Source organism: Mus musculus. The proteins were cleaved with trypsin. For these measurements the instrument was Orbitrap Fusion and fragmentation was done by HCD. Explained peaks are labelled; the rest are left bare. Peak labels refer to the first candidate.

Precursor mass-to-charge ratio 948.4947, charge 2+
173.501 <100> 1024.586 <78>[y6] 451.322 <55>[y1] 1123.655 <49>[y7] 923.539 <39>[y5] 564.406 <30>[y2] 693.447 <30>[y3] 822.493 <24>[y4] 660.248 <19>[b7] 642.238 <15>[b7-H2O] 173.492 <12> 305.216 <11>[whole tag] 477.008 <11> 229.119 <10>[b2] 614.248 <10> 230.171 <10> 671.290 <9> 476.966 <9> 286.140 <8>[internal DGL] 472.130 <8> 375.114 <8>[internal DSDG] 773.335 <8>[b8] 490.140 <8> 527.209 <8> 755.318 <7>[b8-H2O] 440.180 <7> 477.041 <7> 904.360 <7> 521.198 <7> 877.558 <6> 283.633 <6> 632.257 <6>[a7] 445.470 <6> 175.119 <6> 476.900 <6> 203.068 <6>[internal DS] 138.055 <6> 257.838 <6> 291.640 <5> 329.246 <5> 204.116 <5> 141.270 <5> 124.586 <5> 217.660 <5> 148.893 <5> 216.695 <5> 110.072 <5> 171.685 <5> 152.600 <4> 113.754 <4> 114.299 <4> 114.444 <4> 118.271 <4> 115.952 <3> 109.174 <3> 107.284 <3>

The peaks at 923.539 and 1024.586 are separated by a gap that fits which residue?
Subtraction gives 101.047, which matches the residue mass of threonine (T) (101.048).

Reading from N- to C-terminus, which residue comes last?
K, that is, lysine.

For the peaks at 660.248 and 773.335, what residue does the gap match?
The spacing of 113.087 matches leucine or isoleucine (L/I), whose residue mass is 113.084.

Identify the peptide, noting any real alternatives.
1. IDSDGDGLVTTEELK(tmtpro) (0.99)

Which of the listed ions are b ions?
b2, b7 and b8.

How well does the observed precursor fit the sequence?
Compared with the calculated m/z (948.4921), the error amounts to +2.8 ppm.

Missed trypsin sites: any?
There are none.